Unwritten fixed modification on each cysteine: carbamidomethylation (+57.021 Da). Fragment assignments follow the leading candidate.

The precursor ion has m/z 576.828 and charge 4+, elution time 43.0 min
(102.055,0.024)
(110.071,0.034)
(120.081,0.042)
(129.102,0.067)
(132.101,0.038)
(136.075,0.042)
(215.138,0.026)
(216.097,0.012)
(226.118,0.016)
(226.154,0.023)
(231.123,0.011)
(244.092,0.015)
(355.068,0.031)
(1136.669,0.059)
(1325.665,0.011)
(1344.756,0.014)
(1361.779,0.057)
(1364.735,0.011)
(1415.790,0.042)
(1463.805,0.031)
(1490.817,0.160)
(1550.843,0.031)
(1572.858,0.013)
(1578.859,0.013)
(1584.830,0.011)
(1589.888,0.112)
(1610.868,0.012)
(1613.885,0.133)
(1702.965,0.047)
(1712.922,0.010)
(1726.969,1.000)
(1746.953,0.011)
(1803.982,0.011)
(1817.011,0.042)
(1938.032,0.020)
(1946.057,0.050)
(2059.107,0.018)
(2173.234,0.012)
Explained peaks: y1 +L at 132.10, b2 +PK at 226.15, b10 at 1136.67, b12 +PQ at 1361.78, b13 +E at 1490.82, b14 +V at 1589.89, b15 +L at 1702.97, b16 +N at 1817.01, b17 +E at 1946.06, b12-17 at 1344.76, b14-17 at 1572.86, E immonium at 102.06, H immonium at 110.07
Assignment: PKHPIKHQGLPQEVLNENLL - 0.90
Mods: none | Formula: C104H170N30O29 | Cleavages seen: 9 of 19 | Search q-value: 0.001 | Organism: Bos taurus | Neutral mass: 2303.283 Da

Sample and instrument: The sample analysed here came from Mus musculus. Sample details: extract: 80% acetonitrile supernatant, HLB solid phase extraction, reduced and alkylated peptides. No protease was used to prepare these peptides. What were the spectra measured on? Q Exactive.